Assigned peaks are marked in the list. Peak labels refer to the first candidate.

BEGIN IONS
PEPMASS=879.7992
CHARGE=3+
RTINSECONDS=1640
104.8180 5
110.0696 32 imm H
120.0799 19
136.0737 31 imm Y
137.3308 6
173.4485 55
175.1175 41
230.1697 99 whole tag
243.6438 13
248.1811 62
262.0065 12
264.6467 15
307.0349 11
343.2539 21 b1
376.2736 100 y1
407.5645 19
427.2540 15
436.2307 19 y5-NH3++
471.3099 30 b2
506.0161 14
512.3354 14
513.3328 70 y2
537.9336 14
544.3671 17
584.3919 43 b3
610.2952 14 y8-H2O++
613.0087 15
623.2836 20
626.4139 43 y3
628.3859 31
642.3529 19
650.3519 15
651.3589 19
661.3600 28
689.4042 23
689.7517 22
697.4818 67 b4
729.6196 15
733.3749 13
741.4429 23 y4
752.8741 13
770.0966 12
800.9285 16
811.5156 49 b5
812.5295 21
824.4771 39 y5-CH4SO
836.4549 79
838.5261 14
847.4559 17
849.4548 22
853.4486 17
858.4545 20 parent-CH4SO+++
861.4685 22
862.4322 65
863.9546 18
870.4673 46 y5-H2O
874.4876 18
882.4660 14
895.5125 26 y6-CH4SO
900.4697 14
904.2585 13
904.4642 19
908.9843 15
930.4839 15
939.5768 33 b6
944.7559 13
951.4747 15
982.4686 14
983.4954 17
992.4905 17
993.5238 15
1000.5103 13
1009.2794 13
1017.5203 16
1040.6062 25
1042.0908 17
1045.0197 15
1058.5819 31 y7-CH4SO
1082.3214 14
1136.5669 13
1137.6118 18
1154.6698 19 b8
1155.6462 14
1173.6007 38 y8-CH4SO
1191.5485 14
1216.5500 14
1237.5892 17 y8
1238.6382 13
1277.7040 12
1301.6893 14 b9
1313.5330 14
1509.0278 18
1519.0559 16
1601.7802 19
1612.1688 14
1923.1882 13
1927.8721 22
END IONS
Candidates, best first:
- [TMT6plex]-IQLLNQTNM[Oxidation]VDYAM[Oxidation]DIHK[TMT6plex] (confidence 99%)
Precursor mass error: +1.9 ppm
Explained intensity: 40%
Organism: Arabidopsis thaliana
Stretches of unproven order: T7-N8, D11-M14

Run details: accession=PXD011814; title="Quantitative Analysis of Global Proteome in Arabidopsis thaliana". The sample comes from Arabidopsis thaliana. Conditions of this sample: material: seedling. The sample was digested using trypsin. Measured on Q Exactive (HCD).